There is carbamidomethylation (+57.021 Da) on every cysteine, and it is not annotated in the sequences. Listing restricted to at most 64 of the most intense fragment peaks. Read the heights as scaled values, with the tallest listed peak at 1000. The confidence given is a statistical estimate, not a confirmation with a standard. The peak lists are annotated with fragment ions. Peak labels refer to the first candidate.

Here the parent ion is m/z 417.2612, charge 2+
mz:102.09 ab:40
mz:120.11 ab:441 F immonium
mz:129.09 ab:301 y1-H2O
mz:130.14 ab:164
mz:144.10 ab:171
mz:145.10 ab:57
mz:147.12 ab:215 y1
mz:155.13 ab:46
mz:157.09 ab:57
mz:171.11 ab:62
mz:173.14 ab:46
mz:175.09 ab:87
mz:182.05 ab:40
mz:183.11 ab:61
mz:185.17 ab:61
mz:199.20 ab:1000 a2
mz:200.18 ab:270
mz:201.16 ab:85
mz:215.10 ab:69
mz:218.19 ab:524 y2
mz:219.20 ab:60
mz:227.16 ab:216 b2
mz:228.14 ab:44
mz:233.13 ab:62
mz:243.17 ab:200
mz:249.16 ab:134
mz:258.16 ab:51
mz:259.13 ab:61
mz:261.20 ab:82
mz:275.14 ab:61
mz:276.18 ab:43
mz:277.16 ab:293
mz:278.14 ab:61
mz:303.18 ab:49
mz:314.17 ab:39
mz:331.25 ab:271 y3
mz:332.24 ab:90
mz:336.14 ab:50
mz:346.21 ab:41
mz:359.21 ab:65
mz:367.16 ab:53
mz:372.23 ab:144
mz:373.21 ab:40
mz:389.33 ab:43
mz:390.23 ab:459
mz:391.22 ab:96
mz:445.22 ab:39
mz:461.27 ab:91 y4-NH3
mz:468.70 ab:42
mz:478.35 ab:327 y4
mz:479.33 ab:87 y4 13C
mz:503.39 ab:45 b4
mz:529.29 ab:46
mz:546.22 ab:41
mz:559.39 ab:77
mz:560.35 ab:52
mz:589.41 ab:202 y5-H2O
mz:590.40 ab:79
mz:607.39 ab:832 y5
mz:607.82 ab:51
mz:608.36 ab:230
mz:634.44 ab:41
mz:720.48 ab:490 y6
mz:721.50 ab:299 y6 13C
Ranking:
1) LLEFLAK [very strong]
PTMs: none
Calculated monoisotopic mass: 832.5058 Da
Precursor mass error: +2.4 ppm
Bond coverage: 6 of 6
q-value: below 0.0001
Protein match: N-acylneuraminate-9-phosphate synthase (Nmar_0131, A9A1R0)
Precursor neutral mass: 832.508 Da
Residues whose order the peaks leave open: none

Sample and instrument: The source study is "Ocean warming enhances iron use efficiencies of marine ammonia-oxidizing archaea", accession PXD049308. Biological source: Nitrosopumilus maritimus SCM1. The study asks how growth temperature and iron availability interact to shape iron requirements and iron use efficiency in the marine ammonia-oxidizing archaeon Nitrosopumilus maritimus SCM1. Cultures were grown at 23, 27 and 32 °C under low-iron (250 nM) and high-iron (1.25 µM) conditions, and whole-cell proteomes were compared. Conditions of this sample: strain: SCM1; material: whole cells; medium: trace metal clean medium with 1 mM ammonia. Protease: trypsin. Instrument | Orbitrap Fusion. Fragment m/z values are accurate only to about 0.5.